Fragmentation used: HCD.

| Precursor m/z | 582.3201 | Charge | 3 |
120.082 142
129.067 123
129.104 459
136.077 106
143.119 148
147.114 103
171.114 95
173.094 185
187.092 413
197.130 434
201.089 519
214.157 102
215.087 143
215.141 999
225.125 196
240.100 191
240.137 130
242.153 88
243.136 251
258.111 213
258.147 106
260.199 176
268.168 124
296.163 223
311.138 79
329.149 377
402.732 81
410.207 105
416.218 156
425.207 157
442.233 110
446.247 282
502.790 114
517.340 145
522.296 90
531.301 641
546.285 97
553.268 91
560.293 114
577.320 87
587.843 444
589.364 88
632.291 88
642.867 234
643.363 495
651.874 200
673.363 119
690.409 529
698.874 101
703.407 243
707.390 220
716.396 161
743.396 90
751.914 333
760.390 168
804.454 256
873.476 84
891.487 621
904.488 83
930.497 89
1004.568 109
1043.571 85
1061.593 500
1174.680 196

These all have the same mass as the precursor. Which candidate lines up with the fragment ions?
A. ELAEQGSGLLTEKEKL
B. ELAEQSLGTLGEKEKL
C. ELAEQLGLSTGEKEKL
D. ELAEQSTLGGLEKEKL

C: ELAEQLGLSTGEKEKL. b and y ions matched in the spectrum: 8 for A, 9 for B, 17 for C and 8 for D.

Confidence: 0.99
Marked peaks: int(LG-CO) 143.12, int(LG) 171.11, int(AE-CO) 173.09, int(AE) 201.09, int(QL-CO) 214.16, a(2) 215.14, b(2)-H2O 225.13, int(EQ-H2O) 240.10, int(EK-H2O) 240.14, int(QL) 242.15, b(2) 243.14, int(EQ) 258.11, int(EK) 258.15, y(2) 260.20, b(3)-H2O 296.16, int(AEQ-H2O) 311.14, int(AEQ) 329.15, y(7)^2 402.73, int(TGEK) 416.22, b(4)-H2O 425.21, int(LAEQ) 442.23, y(8)^2 446.25, y(9)^2 502.79, y(4) 517.34, y(10)-H2O^2 522.30, y(10)^2 531.30, b(5)-H2O 553.27, y(11)^2 587.84, y(12)-H2O^2 642.87, y(12)-NH3^2 643.36, y(12)^2 651.87, y(6) 703.41, y(13)-H2O^2 707.39, y(13)^2 716.40, y(14)-NH3^2 743.40, y(14)^2 751.91, y(7) 804.45, y(8)-H2O 873.48, y(8) 891.49, y(9) 1004.57, y(10) 1061.59, y(11) 1174.68